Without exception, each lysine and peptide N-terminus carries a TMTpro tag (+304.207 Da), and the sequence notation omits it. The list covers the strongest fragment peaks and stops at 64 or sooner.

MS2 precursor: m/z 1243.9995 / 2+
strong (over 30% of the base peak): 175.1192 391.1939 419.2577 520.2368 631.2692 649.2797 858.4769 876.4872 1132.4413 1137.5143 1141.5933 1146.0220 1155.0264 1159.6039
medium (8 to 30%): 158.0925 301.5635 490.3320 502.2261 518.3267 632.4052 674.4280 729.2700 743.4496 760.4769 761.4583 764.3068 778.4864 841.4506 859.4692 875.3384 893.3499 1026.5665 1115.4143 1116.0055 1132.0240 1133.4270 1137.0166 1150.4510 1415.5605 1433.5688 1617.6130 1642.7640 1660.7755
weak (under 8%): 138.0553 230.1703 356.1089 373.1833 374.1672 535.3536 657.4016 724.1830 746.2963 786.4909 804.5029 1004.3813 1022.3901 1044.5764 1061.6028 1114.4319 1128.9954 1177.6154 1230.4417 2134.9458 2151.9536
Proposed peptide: NVRS(+79.97)DVS(+79.97)DQEEDEESER
Certainty: 99%
PTMs: phosphorylation on S4 and phosphorylation on S7
Error: +1.5 ppm
Matched intensity: 51%
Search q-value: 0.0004
Source protein: Pericentriolar material 1 protein (Pcm1, Q9R0L6)
Protein's organism: Mus musculus
Neutral mass: 2485.984 Da
Explained peaks:
| m/z | ion |
|---|---|
| 175.1192 | y1 |
| 391.1939 | y3 |
| 520.2368 | y4 |
| 649.2797 | y5 |
| 764.3068 | y6 |
| 893.3499 | y7 |
| 1022.3901 | y8 |
| 1150.4510 | y9 |
| 419.2577 | b1 |
| 518.3267 | b2 |
| 674.4280 | b3 |
| 158.0925 | y1-NH3 |
| 373.1833 | y3-H2O |
| 374.1672 | y3-NH3 |
| 502.2261 | y4-H2O |
| 631.2692 | y5-H2O |
| 746.2963 | y6-H2O |
| 875.3384 | y7-H2O |
| 1004.3813 | y8-H2O |
| 1132.4413 | y9-H2O |
| 1133.4270 | y9-NH3 |
| 1433.5688 | y12-H3PO4 |
| 657.4016 | b3-NH3 |
| 743.4496 | b4-H3PO4 |
| 858.4769 | b5-H3PO4 |
| 490.3320 | a2 |

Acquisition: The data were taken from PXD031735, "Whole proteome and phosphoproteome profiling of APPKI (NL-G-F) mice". The sample comes from Mus musculus. Recorded for this sample: material: brain. The protein sample was treated with trypsin for digestion. Instrument used: Q Exactive HF. Fragmentation used: HCD.